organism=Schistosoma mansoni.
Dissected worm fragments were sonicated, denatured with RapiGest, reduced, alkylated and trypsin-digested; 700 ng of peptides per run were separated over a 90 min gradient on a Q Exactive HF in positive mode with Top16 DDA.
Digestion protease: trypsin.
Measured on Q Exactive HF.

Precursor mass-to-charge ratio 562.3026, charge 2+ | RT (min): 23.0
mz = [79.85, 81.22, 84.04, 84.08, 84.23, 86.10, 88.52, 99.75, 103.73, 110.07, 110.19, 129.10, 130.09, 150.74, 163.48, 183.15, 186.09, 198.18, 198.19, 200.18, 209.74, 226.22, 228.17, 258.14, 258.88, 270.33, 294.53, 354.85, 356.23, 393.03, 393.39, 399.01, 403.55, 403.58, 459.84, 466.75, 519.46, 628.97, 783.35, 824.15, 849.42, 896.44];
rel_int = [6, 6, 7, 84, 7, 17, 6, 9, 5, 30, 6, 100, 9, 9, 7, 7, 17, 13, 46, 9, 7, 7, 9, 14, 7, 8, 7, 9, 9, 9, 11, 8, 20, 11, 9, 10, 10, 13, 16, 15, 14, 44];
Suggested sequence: KVLTYEDQK
Posterior probability: 90%
PTMs: none
Formula: C50H82N12O17
Explained intensity: 45%
Order not shown by the fragments: K1-V2, T4-K9
Fragment matches:
- 129.10: y1-H2O
- 84.08: imm K-NH3
- 896.44: y7
- 86.10: imm L/I
- 783.35: y6
- 258.14: y2-NH3
- 130.09: y1-NH3
- 228.17: b2
- 84.04: imm E-H2O